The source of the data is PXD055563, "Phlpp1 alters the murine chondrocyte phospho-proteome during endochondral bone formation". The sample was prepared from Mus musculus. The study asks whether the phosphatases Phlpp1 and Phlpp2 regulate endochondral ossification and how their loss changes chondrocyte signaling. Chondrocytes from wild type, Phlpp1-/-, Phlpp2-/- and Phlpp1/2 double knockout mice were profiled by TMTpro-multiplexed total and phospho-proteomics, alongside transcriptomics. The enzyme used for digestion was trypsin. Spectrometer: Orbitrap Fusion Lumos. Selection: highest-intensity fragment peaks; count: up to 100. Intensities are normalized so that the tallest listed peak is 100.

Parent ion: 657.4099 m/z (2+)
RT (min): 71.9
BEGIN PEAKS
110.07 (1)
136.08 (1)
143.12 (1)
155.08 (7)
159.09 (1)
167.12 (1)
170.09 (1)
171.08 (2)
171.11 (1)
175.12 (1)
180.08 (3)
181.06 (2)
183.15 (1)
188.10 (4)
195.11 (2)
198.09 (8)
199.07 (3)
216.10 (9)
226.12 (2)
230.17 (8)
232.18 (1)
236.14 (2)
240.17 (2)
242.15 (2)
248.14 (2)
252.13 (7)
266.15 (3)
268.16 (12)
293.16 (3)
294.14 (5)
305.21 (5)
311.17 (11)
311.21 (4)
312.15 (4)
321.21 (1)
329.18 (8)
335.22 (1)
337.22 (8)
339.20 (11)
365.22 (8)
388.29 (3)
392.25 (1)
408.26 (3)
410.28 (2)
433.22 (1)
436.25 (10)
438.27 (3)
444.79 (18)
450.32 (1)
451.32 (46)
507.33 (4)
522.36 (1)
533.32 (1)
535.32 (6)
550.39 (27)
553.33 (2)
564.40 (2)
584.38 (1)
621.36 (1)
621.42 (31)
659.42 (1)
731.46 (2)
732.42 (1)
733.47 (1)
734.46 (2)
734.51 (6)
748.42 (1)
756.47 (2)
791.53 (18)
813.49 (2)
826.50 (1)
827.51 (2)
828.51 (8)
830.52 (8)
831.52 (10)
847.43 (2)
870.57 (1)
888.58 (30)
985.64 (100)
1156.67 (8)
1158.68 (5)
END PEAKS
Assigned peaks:
y1+ +K(tmtpro) 451.32
y2+ +V 550.39
y3+ +A 621.42
y4+ +L 734.51
y5+ +G 791.53
y6+ +P 888.58
y6++ 444.79
y7+ +P 985.64
b2+ +QS 216.10
b3+ +L 329.18
y9-H2O++ 584.38
b2-H2O+ 198.09
b2-NH3+ 199.07
b3-H2O+ 311.17
b3-NH3+ 312.15
a2+ 188.10
int GL-CO 143.12
int PG 155.08
int PP-CO 167.12
int GL 171.11
int PP 195.11
int GLA 242.15
int PPG 252.13
int PGL 268.16
int PGLA 339.20
int LPPG 365.22
int PPGLA 436.25
int PGLAV 438.27
int PPGLAV 535.32
cleaved tag 305.21
Matches:
1. QSLPPGLAVK(tmtpro) (99%)
Mods: a TMTpro tag on K10; Molecular formula: C54[13C]7H105N13[15N]2O16; Calculated mass: 1312.8039 Da; Mass error: +1.0 ppm; Bond coverage: 8 of 9; Taxon: Mus musculus; Residues whose order the peaks leave open: Q1-S2